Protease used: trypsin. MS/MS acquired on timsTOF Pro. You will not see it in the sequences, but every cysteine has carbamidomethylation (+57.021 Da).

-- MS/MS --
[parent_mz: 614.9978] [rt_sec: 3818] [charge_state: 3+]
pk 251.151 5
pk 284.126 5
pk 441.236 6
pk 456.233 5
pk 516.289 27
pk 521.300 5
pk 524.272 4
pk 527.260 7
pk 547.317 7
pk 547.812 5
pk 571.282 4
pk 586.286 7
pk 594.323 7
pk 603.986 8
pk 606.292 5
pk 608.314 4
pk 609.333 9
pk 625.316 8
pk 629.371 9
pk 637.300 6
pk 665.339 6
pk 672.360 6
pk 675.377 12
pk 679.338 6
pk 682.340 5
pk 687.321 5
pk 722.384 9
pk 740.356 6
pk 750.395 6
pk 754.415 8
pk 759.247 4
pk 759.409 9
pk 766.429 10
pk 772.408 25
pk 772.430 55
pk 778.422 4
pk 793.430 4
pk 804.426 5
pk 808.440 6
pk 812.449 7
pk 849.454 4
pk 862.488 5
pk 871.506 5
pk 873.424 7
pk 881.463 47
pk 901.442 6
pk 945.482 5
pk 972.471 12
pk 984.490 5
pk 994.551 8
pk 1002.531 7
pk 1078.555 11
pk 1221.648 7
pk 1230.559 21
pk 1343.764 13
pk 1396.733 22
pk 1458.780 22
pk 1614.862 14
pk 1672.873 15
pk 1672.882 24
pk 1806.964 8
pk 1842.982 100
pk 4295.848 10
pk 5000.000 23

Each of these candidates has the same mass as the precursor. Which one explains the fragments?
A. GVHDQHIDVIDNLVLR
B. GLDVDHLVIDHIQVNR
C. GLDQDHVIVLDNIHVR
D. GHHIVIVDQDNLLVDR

B

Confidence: very strong, 99%
Peak identities:
mz,ion
1842.982,precursor
881.463,y7
516.289,y4
1458.780,y12
1672.873,y14
1343.764,y11
766.429,y6
722.384,a7
609.333,precursor-NH3+++
629.371,y5
994.551,y8
547.317,y9++
441.236,y7++
750.395,b7
637.300,b6
849.454,b8